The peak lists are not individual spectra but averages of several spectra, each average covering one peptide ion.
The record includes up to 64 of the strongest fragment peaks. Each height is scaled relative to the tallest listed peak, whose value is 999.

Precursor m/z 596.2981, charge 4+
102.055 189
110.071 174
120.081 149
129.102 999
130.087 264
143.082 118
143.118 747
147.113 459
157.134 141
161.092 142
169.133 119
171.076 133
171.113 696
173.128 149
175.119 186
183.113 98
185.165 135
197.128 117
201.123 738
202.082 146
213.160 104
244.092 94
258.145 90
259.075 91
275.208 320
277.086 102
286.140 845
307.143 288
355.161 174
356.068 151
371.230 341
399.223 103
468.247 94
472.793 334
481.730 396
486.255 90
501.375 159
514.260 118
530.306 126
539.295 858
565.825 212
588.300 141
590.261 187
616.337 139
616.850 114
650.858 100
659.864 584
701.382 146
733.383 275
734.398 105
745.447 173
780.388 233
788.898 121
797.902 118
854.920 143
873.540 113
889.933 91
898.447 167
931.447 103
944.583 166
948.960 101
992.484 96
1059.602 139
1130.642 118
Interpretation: IGDISTSNEM(+15.99)STADAKEDLIKK
Conf.: high, 99%
PTMs: oxidation on M10; Calculated mass: 2381.1632 Da; Matched intensity: 69%; Species: Escherichia coli; Order not shown by the fragments: I1-G2, S11-T12, E17-D18
Assigned peaks: y1 147.113, y2 275.208, y4 501.375, y6 745.447, y7 873.540, y8 944.583, y8(2+) 472.793, y9 1059.602, y9(2+) 530.306, y10 1130.642, y10(2+) 565.825, y12(2+) 659.864, y13(2+) 733.383, y14(2+) 797.902, y15(2+) 854.920, y16(2+) 898.447, y17(2+) 948.960, y18(2+) 992.484, b2 171.113, b3 286.140, b4 399.223, b5 486.255, y1-18 129.102, y1-17 130.087, y12-18(2+) 650.858, y13-64(2+) 701.382, y14-18(2+) 788.898, y16-17(2+) 889.933, b5-18 468.247, a2 143.118, a3 258.145, a4 371.230, internal IS-28 173.128, internal IS-18 183.113, internal IS 201.123, internal SN 202.082, internal NE 244.092, internal EM(+15.99)-18 259.075, internal EM(+15.99) 277.086, imm E 102.055

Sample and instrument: The material is from Escherichia coli. The fragmentation method was HCD.